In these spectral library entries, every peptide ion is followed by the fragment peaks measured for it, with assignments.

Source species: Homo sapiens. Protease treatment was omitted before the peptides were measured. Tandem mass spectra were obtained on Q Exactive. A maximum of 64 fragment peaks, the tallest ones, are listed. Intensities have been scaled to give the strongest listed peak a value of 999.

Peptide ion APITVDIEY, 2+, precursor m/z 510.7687
120.078(106)  132.102(29)
136.062(23)  136.076(201) [Y immonium]
141.102(21) [a2]  152.057(15)
154.159(13)  165.055(121)
166.053(27)  166.086(53)
169.097(46) [b2]  173.092(15)
175.087(16)  182.081(162) [y1]
183.149(71)  197.129(18)
201.124(28)  203.139(15)
211.144(77)  215.139(15)
223.108(26)  229.118(28)
235.092(22)  243.135(19)
247.107(21)  249.160(15)
251.212(15)  264.171(31) [b3-H2O]
267.100(22)  282.181(50) [b3]
284.124(473)  293.113(44) [y2-H2O]
294.181(30) [int. PIT-H2O]  312.192(20) [int. PIT]
316.150(15) [int. TVD]  318.108(18)
325.184(15)  325.224(16)
326.171(40)  351.204(15)
365.219(17) [b4-H2O]  369.213(279)
393.251(13)  397.208(999)
415.221(17)  425.241(17)
464.286(27) [b5-H2O]  465.274(14)
482.297(425) [b5]  494.769(14)
503.309(15)  524.309(20)
526.290(40) [int. PITVD]  579.314(15) [b6-H2O]
587.286(29)  588.303(18)
589.366(29)  597.326(104) [b6]
601.296(17)  661.314(15)
687.371(19)  702.451(29)
746.338(16)  783.408(15)
Match probability: 99%